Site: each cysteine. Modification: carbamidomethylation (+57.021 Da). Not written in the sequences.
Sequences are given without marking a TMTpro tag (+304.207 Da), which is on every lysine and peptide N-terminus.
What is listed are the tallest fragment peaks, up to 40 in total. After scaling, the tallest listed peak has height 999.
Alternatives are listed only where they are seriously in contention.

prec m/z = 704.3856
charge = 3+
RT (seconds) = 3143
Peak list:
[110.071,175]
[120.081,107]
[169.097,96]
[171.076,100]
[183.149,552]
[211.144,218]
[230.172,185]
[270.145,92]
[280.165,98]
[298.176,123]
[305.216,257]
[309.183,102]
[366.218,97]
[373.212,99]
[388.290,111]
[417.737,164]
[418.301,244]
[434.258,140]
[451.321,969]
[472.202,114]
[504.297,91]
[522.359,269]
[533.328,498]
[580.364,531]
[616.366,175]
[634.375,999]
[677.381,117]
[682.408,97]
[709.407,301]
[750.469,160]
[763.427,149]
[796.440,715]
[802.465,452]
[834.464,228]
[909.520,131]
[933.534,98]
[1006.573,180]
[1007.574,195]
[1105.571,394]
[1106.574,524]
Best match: LDTPATSDPLSEEK (prob. 0.99)
Calculated monoisotopic mass: 2110.1291 Da; Intensity explained: 76%; Cleavages seen: 10 of 13; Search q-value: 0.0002; Source protein: E3 ubiquitin-protein ligase RNF10 (RNF10, Q8N5U6); Residues: 776-789; Organism: Homo sapiens; Neutral mass: 2110.135 Da; Residues whose order the peaks leave open: P4-A5, T6-D8
Ions assigned: 634.375 b3, 451.321 y1, 796.440 y4, 183.149 internal PL-CO, 580.364 y2, 1106.574 b8+i, 533.328 b2, 802.465 b5, 1105.571 b8, 709.407 y3, 305.216 tag ion, 418.301 b1, 211.144 internal PL, 1007.574 y6+i, 1006.573 y6, 616.366 b3-H2O, 909.520 y5, 298.176 internal PLS, 472.202 internal PATSD, 280.165 internal PLS-H2O, 169.097 internal PA, 270.145 internal TPA

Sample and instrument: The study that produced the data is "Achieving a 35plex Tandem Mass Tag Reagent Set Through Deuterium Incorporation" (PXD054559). Sampled organism(s): Homo sapiens. Sample conditions: material: cells. Digestion was done with trypsin. The fragmentation method was HCD.